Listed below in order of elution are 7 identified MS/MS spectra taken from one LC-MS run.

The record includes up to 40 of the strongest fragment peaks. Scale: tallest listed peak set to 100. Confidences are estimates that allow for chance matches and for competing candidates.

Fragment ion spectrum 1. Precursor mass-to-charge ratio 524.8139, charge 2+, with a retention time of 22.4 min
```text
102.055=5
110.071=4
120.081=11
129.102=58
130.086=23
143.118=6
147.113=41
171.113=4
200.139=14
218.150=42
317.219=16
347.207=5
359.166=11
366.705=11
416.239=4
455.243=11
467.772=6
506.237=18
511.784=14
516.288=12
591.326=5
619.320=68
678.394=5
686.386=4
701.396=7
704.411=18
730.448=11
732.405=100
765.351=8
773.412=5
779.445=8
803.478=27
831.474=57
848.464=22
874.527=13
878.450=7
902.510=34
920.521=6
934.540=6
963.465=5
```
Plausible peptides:
1) RSDFIIVAK (very high)
Monoisotopic mass: 1047.6077 Da | Observed mass: 1047.613 Da
Assignments: immonium F (120.081) | y1-H2O (129.102) | y1-NH3 (130.086) | VA-CO internal (143.118) | y1 (147.113) | VA internal (171.113) | y2-H2O (200.139) | y2 (218.150) | y3 (317.219) | b3 (359.166) | b6++ (366.705) | b7++ (416.239) | b4 (506.237) | a5 (591.326) | b5 (619.320) | a6 (704.411) | b6 (732.405) | a7 (803.478) | b7 (831.474) | b8 (902.510)

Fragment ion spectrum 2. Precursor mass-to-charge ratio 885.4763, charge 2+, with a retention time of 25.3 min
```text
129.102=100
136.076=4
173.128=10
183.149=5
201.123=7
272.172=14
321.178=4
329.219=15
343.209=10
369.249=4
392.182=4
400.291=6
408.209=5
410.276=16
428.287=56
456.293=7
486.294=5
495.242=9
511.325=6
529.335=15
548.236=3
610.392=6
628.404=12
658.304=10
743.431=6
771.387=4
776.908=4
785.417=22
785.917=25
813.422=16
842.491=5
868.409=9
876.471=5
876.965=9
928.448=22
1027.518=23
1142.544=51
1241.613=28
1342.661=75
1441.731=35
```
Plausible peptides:
1) SLKVTVDVDNNELAPR (very high)
Monoisotopic mass: 1768.9319 Da | Observed mass: 1768.938 Da
Assignments: a2 (173.128) | b2 (201.123) | y2 (272.172) | b3 (329.219) | y3 (343.209) | a4 (400.291) | b4-H2O (410.276) | b4 (428.287) | y4 (456.293) | b5-H2O (511.325) | b5 (529.335) | b6-H2O (610.392) | b6 (628.404) | b7 (743.431) | y14-NH3++ (776.908) | y14++ (785.417) | y14++ 13C (785.917) | y7 (813.422) | b8 (842.491) | precursor-H2O++ (876.471) | precursor-NH3++ (876.965) | y8 (928.448) | y9 (1027.518) | y10 (1142.544) | y11 (1241.613) | y12 (1342.661) | y13 (1441.731)

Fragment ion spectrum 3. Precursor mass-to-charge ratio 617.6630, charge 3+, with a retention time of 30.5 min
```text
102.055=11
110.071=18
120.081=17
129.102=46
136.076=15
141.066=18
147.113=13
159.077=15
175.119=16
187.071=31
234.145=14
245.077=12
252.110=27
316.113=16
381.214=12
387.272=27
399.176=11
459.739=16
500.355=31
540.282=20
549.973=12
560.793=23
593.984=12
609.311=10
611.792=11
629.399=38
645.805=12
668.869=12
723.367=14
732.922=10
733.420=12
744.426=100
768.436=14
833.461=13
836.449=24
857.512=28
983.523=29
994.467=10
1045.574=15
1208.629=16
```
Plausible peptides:
1) ADEAKKYGMIDEILVR (very high)
Monoisotopic mass: 1849.9608 Da | Observed mass: 1849.967 Da
Assignments: immonium E (102.055) | immonium Y (136.076) | a2 (159.077) | y1 (175.119) | b2 (187.071) | DE internal (245.077) | b3 (316.113) | y3 (387.272) | y4 (500.355) | y15+++ (593.984) | b11++ (611.792) | y5 (629.399) | y11++ (668.869) | y12++ (732.922) | y12++ 13C (733.420) | y6 (744.426) | y13++ (768.436) | y7 (857.512) | b9 (994.467) | y9 (1045.574) | y10 (1208.629)

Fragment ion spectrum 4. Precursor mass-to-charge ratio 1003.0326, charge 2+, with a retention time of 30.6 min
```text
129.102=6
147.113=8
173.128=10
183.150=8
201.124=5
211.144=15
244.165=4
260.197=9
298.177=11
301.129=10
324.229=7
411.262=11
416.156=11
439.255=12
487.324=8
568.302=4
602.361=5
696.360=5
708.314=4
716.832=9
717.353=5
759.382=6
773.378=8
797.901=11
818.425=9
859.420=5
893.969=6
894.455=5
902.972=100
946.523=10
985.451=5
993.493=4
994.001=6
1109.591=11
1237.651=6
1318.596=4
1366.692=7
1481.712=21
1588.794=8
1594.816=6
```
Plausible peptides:
1) SLPLIDEQYKTDDNIIK (very high)
Monoisotopic mass: 2004.0415 Da | Observed mass: 2004.051 Da
Assignments: y1-H2O (129.102) | y1 (147.113) | a2 (173.128) | LP-CO internal (183.150) | b2 (201.124) | LP internal (211.144) | y2 (260.197) | b3 (298.177) | LPL internal (324.229) | b4 (411.262) | PLID internal (439.255) | y4 (487.324) | PLIDE internal (568.302) | y5 (602.361) | PLIDEQ internal (696.360) | y13++ (797.901) | y7 (818.425) | y15-H2O++ (893.969) | y15-NH3++ (894.455) | y15++ (902.972) | y8 (946.523) | y9 (1109.591) | y10 (1237.651) | y11 (1366.692) | y12 (1481.712) | y13 (1594.816)

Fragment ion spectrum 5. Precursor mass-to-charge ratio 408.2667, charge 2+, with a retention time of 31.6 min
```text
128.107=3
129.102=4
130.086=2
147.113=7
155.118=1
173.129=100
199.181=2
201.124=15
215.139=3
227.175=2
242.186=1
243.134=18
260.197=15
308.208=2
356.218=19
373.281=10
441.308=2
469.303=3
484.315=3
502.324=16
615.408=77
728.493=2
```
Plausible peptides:
1) SIIEILK (very high)
Monoisotopic mass: 814.5164 Da | Observed mass: 814.519 Da
Assignments: y1-H2O (129.102) | y1-NH3 (130.086) | y1 (147.113) | a2 (173.129) | II-CO internal (199.181) | b2 (201.124) | IE-CO internal (215.139) | II internal (227.175) | y2-H2O (242.186) | IE internal (243.134) | y2 (260.197) | y5++ (308.208) | IIE internal (356.218) | y3 (373.281) | IIEI internal (469.303) | y4-H2O (484.315) | y4 (502.324) | y5 (615.408) | y6 (728.493)

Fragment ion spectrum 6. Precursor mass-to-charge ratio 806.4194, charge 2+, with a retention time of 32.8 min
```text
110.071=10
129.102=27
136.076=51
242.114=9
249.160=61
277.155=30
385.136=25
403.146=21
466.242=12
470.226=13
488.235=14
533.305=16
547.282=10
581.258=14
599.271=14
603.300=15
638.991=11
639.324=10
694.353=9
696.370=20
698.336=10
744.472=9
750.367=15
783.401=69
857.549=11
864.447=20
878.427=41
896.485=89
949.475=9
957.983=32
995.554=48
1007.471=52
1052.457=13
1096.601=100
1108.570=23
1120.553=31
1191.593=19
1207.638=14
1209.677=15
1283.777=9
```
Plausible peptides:
1) EGTDITVLSYGSTLR (very high)
Monoisotopic mass: 1610.8152 Da | Observed mass: 1610.824 Da
Assignments: immonium Y (136.076) | b4-H2O (385.136) | b4 (403.146) | y5 (533.305) | b6-H2O (599.271) | y6 (696.370) | b7-H2O (698.336) | y7 (783.401) | y8 (896.485) | y9 (995.554) | y10 (1096.601) | y11 (1209.677)

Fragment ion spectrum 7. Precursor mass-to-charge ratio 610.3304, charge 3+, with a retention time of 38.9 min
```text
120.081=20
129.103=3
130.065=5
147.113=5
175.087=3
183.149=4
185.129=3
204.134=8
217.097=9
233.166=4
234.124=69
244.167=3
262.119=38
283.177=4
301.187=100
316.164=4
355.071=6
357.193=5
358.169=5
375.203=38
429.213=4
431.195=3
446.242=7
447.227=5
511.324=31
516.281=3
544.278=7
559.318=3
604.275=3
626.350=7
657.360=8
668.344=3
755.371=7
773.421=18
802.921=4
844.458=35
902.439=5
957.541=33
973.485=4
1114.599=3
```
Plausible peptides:
1) GKYPIPSIAFSYFNPK (high)
Monoisotopic mass: 1827.9560 Da | Observed mass: 1827.969 Da
Assignments: immonium F (120.081) | y1-H2O (129.103) | y1 (147.113) | y2 (244.167) | b4-NH3 (429.213) | b4 (446.242) | b5 (559.318) | y5 (668.344) | y6 (755.371) | y7 (902.439) | y8 (973.485)
Likely also present: NFLAFDPIPGK (2+), giving y2 (204.134) | b2 (262.119) | y3 (301.187) | b3 (375.203) | y5 (511.324) | y6 (626.350) | y7 (773.421) | y8 (844.458) | y9 (957.541)

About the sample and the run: Species listed for the study: Cellulophaga lytica and Pseudosulfitobacter pseudonitzschiae. Sample details: material: cells from agar colonies; medium: RMAR agar (1.2% agar). The protease used was trypsin. Instrument and fragmentation method: Orbitrap Exploris 480, HCD.